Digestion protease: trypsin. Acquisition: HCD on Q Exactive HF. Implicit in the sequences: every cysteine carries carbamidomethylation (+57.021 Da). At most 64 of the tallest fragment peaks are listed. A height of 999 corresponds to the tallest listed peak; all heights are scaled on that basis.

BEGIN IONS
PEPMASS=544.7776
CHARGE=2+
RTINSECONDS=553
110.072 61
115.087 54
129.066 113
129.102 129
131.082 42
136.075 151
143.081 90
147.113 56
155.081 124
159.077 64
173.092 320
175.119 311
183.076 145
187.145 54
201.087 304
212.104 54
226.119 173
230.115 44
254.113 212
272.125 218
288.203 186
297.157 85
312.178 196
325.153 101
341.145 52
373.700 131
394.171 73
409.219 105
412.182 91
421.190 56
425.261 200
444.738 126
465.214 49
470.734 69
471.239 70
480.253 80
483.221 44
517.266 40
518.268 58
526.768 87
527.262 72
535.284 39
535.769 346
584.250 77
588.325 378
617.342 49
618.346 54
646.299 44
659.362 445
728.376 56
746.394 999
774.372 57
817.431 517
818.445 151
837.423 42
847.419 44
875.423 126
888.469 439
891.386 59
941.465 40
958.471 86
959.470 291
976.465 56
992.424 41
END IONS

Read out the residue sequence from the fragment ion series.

The precursor ion (m/z 544.7776, charge 2+) has a neutral mass of 1087.541 Da.

y series, read from the C-terminus, starting from water plus a proton (19.018):
y1 175.119: +156.101 = R
y2 312.178: +137.059 = H
y3 425.261: +113.083 = L/I
y4 588.325: +163.064 = Y
y5 659.362: +71.037 = A
y6 746.394: +87.032 = S
y7 817.431: +71.037 = A
y8 888.469: +71.038 = A
Whole peptide (MH+) minus the last y ion: 200.08 = perhaps A + E (order unknown)

b series from the N-terminal end, starting value H+ (1.007):
b2 201.087: +200.080 = perhaps A + E (order unknown)
b3 272.125: +71.038 = A

Sequence with mass gaps: [200.080]AASAYLHR. Mass does not tell L from I, so L stands for either.

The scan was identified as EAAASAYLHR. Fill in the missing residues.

The gap of 200.080 is EA, calculated 200.080.
Its calculated mass is 1087.541 Da, and the precursor gives 1087.541.

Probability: 0.99
Ion assignments:
110.07 Imm-H
115.09 int(AA-CO)
131.08 int(AS-CO)
136.08 Imm-Y
143.08 int(AA)
159.08 int(AS)
173.09 a2
175.12 y1
183.08 b2-H2O
201.09 b2
212.10 int(AAS-H2O)
230.12 int(AAS)
254.11 b3-H2O
272.13 b3
312.18 y2
325.15 b4-H2O
373.70 y6 2+
409.22 y7 2+
412.18 b5-H2O
425.26 y3
444.74 y8 2+
480.25 y9 2+
483.22 b6-H2O
535.77 prec-H2O 2+
588.33 y4
659.36 y5
746.39 y6
817.43 y7
888.47 y8